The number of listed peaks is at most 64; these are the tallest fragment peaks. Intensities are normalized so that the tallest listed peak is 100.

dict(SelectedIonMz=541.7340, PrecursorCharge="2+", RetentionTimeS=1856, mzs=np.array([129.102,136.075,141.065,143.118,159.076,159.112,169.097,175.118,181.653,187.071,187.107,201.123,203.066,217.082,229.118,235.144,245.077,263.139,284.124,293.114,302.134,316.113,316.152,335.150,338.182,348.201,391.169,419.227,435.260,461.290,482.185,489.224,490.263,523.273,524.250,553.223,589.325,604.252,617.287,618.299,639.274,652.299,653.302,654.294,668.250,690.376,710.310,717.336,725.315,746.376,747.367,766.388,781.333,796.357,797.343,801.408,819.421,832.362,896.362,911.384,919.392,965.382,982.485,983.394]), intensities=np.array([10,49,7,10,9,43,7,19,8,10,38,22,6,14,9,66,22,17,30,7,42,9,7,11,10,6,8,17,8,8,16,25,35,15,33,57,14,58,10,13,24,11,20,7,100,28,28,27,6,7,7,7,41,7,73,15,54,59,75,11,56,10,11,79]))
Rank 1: VSDLDAM[Oxidation]C[Carbamidomethyl]R
Confidence in the match: 99%
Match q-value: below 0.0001
Species: Mycobacterium tuberculosis
What each peak is: a2 (159.112), b2-H2O (169.097), y1 (175.118), b2 (187.107), b3-H2O (284.124), b3 (302.134), int. SDL (316.152), y2 (335.150), y6++ (391.169), y3 (482.185), y4-CH4SO (489.224), y4 (553.223), y5-CH4SO (604.252), y5 (668.250), y6-CH4SO (717.336), y6 (781.333), y7-CH4SO (832.362), y7 (896.362), y8-CH4SO (919.392), y8-H2O (965.382), y8 (983.394)
Another precursor seems to contribute: VYETVAGSGAK, 2+, precursor 541.28. Ions: b2 (263.139), y5 (419.227), y6 (490.263), y8 (690.376), y9 (819.421), y10 (982.485)

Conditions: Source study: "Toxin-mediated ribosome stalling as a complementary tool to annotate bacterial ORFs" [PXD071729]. The sample was sourced from Mycobacterium tuberculosis H37Rv. Protein cleavage by trypsin. Measured on Orbitrap Eclipse.